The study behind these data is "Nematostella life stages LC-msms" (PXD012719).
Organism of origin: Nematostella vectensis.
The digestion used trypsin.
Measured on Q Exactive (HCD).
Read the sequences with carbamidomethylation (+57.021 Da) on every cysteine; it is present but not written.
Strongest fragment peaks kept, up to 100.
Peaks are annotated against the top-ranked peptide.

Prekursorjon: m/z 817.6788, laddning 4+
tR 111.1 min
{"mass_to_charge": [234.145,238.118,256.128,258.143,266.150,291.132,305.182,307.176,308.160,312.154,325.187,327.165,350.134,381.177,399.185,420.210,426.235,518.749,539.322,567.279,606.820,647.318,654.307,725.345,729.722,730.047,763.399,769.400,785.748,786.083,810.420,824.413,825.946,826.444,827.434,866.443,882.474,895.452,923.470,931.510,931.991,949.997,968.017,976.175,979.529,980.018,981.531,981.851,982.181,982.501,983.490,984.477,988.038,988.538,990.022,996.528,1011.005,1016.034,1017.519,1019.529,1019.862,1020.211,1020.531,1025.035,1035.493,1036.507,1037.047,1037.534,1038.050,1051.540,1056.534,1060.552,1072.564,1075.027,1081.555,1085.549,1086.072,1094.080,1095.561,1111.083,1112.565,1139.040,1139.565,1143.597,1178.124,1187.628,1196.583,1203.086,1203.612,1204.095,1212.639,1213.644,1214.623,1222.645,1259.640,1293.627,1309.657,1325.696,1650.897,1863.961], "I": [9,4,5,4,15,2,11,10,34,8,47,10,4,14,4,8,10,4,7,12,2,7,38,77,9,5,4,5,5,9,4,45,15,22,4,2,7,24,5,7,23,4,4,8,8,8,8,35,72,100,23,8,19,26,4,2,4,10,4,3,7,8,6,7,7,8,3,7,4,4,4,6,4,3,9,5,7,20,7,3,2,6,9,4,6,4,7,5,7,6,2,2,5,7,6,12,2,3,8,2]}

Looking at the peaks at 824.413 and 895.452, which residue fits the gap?
They sit 71.039 apart, and that matches alanine (A) (residue mass 71.037).

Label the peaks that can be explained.
234.145 y(2)
305.182 y(3)
420.210 y(4)
567.279 y(5)
654.307 y(6)
725.345 y(7)
824.413 y(8)
895.452 y(9)
1081.555 y(11)
1196.583 y(12)
1293.627 y(13)
647.318 y(13)^2
866.443 y(17)^2
1139.040 y(21)^2
1203.086 y(22)^2
1259.640 y(23)^2
981.851 y(28)^3
1019.529 y(29)^3
325.187 b(3)
931.510 b(17)^2
988.038 b(18)^2
1094.080 b(20)^2
729.722 b(20)^3
1143.597 b(21)^2
1222.645 b(23)^2
307.176 b(3)-H2O
308.160 b(3)-NH3
979.529 b(18)-NH3^2
1085.549 b(20)-NH3^2
1178.124 b(22)-H2O^2
1213.644 b(23)-H2O^2
238.118 internal PSA-H2O
256.128 internal PSA
258.143 internal KE
312.154 internal PDV
327.165 internal PSAA
350.134 internal SFD
399.185 internal PDVS
426.235 internal PSAAV
539.322 internal PSAAVL
982.181 y(28)^3 13C
988.538 b(18)^2 13C
1019.862 y(29)^3 13C

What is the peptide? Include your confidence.
NPLPSAAVLKEEMRPEVLPDVSAVASFDASK (confidence 99%)

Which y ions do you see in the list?
y2, y3, y4, y5, y6, y7, y8, y9, y11, y12, y13, y17, y21, y22, y23, y28 and y29.

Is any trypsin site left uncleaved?
The peptide has 1, after K10.